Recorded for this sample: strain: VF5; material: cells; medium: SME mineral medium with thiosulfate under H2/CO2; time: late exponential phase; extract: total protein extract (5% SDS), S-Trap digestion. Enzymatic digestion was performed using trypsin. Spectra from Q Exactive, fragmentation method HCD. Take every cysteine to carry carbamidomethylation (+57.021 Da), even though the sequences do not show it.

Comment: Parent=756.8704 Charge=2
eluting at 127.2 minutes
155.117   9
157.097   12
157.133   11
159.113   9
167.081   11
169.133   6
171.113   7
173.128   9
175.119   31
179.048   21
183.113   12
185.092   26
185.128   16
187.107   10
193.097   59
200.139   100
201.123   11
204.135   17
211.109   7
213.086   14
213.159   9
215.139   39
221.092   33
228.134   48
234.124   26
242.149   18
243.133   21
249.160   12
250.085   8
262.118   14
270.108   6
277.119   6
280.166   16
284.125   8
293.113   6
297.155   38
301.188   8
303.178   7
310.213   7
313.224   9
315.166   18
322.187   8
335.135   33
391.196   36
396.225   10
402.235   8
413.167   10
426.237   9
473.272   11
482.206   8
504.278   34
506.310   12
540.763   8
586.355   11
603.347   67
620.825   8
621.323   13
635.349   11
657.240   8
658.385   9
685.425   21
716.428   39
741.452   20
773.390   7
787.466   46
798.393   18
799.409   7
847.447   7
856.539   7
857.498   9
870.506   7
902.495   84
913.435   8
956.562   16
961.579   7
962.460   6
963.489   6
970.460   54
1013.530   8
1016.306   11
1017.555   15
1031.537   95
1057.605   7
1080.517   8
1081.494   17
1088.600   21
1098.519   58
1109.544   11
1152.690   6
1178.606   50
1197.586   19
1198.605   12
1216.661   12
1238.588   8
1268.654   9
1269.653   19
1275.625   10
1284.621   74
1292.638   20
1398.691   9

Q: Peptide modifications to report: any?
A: No.

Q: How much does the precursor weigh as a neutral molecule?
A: 1511.726 Da, from (m/z − 1.00728) × 2.

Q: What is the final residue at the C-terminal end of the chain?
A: Arginine (R)

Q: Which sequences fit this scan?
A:
1) GYNFEDAIVISER [very high]

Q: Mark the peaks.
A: 175.119: y1+ +R; 391.196: y3+ +SE; 504.278: y4+ +I; 603.347: y5+ +V; 716.428: y6+ +I; 787.466: y7+ +A; 902.495: y8+ +D; 1031.537: y9+ +E; 1178.606: y10+ +F; 1292.638: y11+ +N; 221.092: b2+ +GY; 335.135: b3+ +N; 482.206: b4+ +F; 1013.530: y9-H2O+; 1275.625: y11-NH3+; 193.097: a2+

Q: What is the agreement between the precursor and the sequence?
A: Calculated m/z: 756.8701; error: +0.4 ppm.

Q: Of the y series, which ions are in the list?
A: y1, y3, y4, y5, y6, y7, y8, y9, y10 and y11.